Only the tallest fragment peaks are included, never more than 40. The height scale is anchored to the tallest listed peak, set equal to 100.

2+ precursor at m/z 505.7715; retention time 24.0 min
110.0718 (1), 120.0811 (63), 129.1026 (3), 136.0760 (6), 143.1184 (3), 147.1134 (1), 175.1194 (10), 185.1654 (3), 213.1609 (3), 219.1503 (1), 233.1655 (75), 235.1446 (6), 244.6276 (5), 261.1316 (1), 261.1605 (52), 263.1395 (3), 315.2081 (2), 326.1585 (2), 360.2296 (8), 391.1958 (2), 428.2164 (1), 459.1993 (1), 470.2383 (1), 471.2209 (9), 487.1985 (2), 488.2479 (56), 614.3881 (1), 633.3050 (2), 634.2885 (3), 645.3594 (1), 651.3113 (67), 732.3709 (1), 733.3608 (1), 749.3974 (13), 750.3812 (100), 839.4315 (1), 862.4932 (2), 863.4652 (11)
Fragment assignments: 175.1194 y1 +R | 391.1958 y3 +SE | 488.2479 y4 +P | 244.6276 y4++ | 651.3113 y5 +Y | 326.1585 y5++ | 750.3812 y6 +V | 863.4652 y7 +L | 261.1605 b2 +FL | 360.2296 b3 +V | 470.2383 y4-H2O | 471.2209 y4-NH3 | 633.3050 y5-H2O | 634.2885 y5-NH3 | 732.3709 y6-H2O | 733.3608 y6-NH3 | 233.1655 a2 | 185.1654 internal-LV-CO | 213.1609 internal-LV | 235.1446 internal-VY-CO | 263.1395 internal-VY | 120.0811 imm F | 136.0760 imm Y
Top candidate: FLVYPSER
Posterior probability: 99%
PTMs: none
Formula: C48H71N11O13
Theoretical neutral mass: 1009.5233 Da
Precursor mass error: +5.1 ppm
Intensity explained: 94%
Bond coverage: 6 of 7
From protein: Uncharacterized protein YPO0396 (SAMN02745219_02383, A0A1M6INZ1)
Residues: 921-928
Measured neutral mass: 1009.528 Da
Residues the ladder does not order: S6-E7

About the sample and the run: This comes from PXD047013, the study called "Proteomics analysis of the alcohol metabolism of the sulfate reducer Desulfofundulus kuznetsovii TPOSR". The sample was sourced from Desulfofundulus sp. TPOSR. Peptides were generated by digestion with trypsin. MS instrument: Orbitrap Exploris 480 | fragmentation: HCD.